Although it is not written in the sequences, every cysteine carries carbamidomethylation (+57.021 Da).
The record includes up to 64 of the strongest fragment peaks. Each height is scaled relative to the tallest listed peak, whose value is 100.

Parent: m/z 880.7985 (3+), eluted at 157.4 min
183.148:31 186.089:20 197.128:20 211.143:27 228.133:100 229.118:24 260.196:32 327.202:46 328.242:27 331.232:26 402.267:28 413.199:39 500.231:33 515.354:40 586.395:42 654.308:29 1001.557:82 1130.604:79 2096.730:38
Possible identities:
- LNVEESLSPLSDLLETNAEALAALK (prob. 90%)
Share of listed intensity explained: 85%
Bonds covered: 9 of 24
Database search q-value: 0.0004
From protein: Uncharacterized protein (LOC100780000, I1KRM4)
Taxon: Glycine max
Order not fixed by the main ion series: L1-N2, E4-L14, T16-E19, L24-K25
Assigned peaks:
260.20: y2 +LK
331.23: y3 +A
402.27: y4 +A
515.35: y5 +L
586.40: y6 +A
1001.56: y10
1130.60: y11 +E
228.13: b2 +LN
327.20: b3 +V
654.31: b6-18
183.15: int PL-28
186.09: int NA
211.14: int PL
229.12: int VE
413.20: int PLSD

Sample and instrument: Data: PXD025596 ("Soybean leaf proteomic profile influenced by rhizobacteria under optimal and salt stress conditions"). The sample is from Glycine max. The sample: material: leaf; setting: growth chamber, vermiculite; time: 28 days after planting. Protein cleavage by trypsin. Acquired on Q Exactive HF.